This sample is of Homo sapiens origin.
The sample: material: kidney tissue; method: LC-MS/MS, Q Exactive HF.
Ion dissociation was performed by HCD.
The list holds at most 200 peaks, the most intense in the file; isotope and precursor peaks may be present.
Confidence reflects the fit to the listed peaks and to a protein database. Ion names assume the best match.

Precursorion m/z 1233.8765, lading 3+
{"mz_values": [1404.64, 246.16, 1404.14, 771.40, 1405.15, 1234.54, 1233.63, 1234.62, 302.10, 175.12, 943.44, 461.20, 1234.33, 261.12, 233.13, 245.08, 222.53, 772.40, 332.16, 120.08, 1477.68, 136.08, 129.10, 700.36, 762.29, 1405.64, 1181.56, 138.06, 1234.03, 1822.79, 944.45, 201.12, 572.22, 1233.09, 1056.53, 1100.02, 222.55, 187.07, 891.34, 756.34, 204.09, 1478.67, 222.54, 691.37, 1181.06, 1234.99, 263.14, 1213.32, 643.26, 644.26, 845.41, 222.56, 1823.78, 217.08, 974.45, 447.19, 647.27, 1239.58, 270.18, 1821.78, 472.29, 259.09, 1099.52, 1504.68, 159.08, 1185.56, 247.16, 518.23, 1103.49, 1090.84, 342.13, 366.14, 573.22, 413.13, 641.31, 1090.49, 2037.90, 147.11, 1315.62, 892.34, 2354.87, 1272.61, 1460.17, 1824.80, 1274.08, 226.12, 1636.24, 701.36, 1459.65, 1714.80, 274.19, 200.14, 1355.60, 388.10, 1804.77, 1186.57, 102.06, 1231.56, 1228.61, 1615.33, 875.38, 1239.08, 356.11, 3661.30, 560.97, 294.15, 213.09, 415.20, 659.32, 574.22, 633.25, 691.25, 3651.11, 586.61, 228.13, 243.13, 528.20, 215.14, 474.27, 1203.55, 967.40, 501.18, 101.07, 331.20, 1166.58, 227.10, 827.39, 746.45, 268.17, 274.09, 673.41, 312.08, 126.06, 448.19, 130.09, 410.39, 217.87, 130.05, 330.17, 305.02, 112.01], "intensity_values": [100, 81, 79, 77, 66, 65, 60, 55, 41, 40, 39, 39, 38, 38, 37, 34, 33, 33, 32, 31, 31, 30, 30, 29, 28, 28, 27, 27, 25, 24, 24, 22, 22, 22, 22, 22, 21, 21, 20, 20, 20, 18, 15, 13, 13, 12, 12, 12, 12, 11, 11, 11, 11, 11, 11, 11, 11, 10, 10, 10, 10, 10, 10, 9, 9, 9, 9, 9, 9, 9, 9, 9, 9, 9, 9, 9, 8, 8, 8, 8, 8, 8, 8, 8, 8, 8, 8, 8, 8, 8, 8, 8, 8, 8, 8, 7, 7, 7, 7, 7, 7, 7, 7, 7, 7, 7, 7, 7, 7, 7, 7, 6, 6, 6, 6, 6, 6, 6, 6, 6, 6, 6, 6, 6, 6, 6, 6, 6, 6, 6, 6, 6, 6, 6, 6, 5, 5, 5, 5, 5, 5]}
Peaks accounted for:
- 175.12: y(1) +R
- 246.16: y(2) +A
- 474.27: y(4) +LD
- 700.36: y(6) +PE
- 771.40: y(7) +A
- 943.44: y(9) +GD
- 1056.53: y(10) +I
- 1185.56: y(11) +E
- 1477.68: y(13) +YE
- 1099.52: y(20) 2+
- 1181.06: y(21) 2+ +Y
- 1274.08: y(23) 2+ +AD
- 1355.60: y(24) 2+ +Y
- 1404.14: y(25) 2+ +P
- 1459.65: y(13)-H2O
- 228.13: int(GGL)
- 332.16: int(PYA)
- 342.13: int(DEP)
- 447.19: int(PYAD)
- 461.20: int(EPYA)
- 101.07: imm Q
- 102.06: imm E
- 136.08: imm Y
- 247.16: y(2) isotope
- 448.19: int(PYAD) isotope
- 701.36: y(6) isotope
- 772.40: y(7) isotope
- 944.45: y(9) isotope
- 1100.02: y(20) 2+ isotope
- 1181.56: y(21) 2+ isotope
- 1186.57: y(11) isotope
- 1404.64: y(25) 2+ isotope
- 1405.15: y(25) 2+ 2nd isotope
- 1405.64: y(25) 2+ 3rd isotope
- 1478.67: y(13) isotope
Possible identities:
  [Carbamyl]-EDEPYSEPYADYGGLQEHVYEEIGDAPELDAR (90%)
Mods: carbamylation on the N-terminus | Calculated mass: 3698.5809 Da | Precursor mass error: +7.2 ppm | Backbone bonds with an ion: 14 of 31 | Observed mass: 3698.608 Da